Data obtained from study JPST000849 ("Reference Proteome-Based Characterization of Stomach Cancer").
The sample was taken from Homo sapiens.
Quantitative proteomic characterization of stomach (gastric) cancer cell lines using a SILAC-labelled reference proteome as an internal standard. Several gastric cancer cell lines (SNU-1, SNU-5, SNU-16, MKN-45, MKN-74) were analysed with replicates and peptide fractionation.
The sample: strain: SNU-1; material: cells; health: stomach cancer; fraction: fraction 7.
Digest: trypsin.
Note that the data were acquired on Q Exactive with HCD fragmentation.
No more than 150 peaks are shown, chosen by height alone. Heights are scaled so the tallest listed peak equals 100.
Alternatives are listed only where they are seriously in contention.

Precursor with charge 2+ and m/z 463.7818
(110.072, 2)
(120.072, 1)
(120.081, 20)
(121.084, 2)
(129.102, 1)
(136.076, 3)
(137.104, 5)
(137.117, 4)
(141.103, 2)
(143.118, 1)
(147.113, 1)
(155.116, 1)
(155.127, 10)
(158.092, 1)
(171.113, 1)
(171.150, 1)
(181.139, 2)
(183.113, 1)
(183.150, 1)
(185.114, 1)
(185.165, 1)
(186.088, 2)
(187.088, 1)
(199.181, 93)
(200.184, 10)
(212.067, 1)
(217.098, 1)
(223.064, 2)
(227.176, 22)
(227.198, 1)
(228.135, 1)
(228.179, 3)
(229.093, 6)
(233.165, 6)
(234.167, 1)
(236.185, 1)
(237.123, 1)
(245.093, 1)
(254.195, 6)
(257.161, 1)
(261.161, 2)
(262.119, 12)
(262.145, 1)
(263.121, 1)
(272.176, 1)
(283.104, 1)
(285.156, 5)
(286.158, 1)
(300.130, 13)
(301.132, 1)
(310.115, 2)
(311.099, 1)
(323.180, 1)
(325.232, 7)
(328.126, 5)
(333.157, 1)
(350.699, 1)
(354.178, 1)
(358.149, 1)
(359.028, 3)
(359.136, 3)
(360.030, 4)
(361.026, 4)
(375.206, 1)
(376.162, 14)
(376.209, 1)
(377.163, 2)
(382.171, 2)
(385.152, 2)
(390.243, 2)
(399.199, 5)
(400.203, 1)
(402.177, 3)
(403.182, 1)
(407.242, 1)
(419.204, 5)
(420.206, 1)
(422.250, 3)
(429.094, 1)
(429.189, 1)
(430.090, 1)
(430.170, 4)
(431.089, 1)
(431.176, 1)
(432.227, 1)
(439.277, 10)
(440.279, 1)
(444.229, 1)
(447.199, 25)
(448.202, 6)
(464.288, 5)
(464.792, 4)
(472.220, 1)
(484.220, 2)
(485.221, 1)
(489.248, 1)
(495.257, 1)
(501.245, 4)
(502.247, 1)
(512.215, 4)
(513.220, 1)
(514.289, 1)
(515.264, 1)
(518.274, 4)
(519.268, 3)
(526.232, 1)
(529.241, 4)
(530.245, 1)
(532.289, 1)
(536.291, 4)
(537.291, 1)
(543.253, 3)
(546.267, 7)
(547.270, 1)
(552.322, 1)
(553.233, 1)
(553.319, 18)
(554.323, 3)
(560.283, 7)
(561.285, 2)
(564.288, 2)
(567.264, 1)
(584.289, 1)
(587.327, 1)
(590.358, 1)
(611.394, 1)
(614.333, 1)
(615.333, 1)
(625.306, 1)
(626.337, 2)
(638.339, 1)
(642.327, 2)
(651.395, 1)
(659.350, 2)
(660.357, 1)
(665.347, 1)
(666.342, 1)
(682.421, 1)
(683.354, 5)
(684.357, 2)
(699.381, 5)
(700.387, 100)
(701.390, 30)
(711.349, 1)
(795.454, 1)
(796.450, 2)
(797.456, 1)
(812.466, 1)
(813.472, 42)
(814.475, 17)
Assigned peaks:
m/z 120.08: immonium F
m/z 121.08: immonium F iso1
m/z 137.12: y1-H2O
m/z 143.12: int AV-CO
m/z 155.13: y1
m/z 158.09: int NA-CO
m/z 171.11: int AV
m/z 186.09: int NA
m/z 187.09: int NA iso1
m/z 199.18: a2
m/z 200.18: a2 iso1
m/z 227.18: b2
m/z 228.18: b2 iso1
m/z 229.09: int NN
m/z 233.17: int LF-CO
m/z 234.17: int LF-CO iso1
m/z 236.19: y2-H2O
m/z 254.20: y2
m/z 261.16: int LF
m/z 262.12: int FN
m/z 263.12: int FN iso1
m/z 285.16: int NAV
m/z 286.16: int NAV iso1
m/z 300.13: int NNA
m/z 301.13: int NNA iso1
m/z 325.23: y3
m/z 350.70: y6(2+)
m/z 375.21: int LFN
m/z 376.16: int FNN
m/z 377.16: int FNN iso1
m/z 399.20: int NNAV
m/z 400.20: int NNAV iso1
m/z 407.24: y7(2+)
m/z 422.25: y4-NH3
m/z 439.28: y4
m/z 440.28: y4 iso1
m/z 447.20: int FNNA
m/z 448.20: int FNNA iso1
m/z 489.25: int LFNN
m/z 536.29: y5-NH3
m/z 537.29: y5-NH3 iso1
m/z 553.32: y5
m/z 554.32: y5 iso1
m/z 683.35: y6-NH3
m/z 684.36: y6-NH3 iso1
m/z 700.39: y6
m/z 701.39: y6 iso1
m/z 796.45: y7-NH3
m/z 797.46: y7-NH3 iso1
m/z 813.47: y7
m/z 814.48: y7 iso1
Possible sequences:
- ILFNNAVK(+8.01)	99%
Mods: a heavy SILAC label on K8
Monoisotopic mass: 925.5477 Da
Precursor mass error: +1.5 ppm
Order not fixed by the main ion series: none